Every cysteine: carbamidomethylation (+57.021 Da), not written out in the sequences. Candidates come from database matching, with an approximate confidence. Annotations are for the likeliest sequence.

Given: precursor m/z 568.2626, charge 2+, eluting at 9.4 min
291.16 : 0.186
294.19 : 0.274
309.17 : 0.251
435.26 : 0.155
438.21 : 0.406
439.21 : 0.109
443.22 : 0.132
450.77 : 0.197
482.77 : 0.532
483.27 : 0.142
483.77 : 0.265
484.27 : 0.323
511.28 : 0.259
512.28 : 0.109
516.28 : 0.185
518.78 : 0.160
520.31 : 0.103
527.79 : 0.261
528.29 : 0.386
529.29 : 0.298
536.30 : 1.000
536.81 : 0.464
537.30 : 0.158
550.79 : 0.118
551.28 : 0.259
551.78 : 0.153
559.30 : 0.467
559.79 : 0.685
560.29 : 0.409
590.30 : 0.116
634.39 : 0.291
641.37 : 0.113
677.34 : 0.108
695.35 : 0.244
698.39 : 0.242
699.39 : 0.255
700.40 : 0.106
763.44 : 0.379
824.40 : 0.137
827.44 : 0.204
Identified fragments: y2 294.19; y4 528.29; y5 641.37; y6 698.39; y7 827.44; y8++ 482.77; b3 309.17; b4 438.21; b7 695.35; b3-H2O 291.16; b6-H2O 590.30; b7-H2O 677.34; b8-H2O 824.40; y4-NH3 or y9++ 511.28; prec-H2O++ 559.30; b4 isotope 439.21
Call: NGHEGISFM(ox)K
Confidence: firm, 99%
Mods: oxidation on M9
Elemental formula: C48H74N14O16S
Calculated monoisotopic mass: 1134.5128 Da
Backbone bonds with an ion: 7 of 9
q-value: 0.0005
Protein: Vacuole transporter chaperone complex subunit 5 (VTC5, P38966)
Position in protein: 169-178
Species: Saccharomyces cerevisiae
Neutral mass: 1134.511 Da
Stretches of unproven order: N1-G2, M9-K10

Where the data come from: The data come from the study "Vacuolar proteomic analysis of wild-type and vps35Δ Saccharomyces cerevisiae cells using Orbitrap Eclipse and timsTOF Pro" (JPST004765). The specimen is from Saccharomyces cerevisiae. Sample conditions: strain: BY4741; material: isolated vacuoles; genotype: wild type; time: stationary phase. The protein sample was treated with trypsin for digestion. Fragment masses are of low resolution, good to about 0.5 m/z.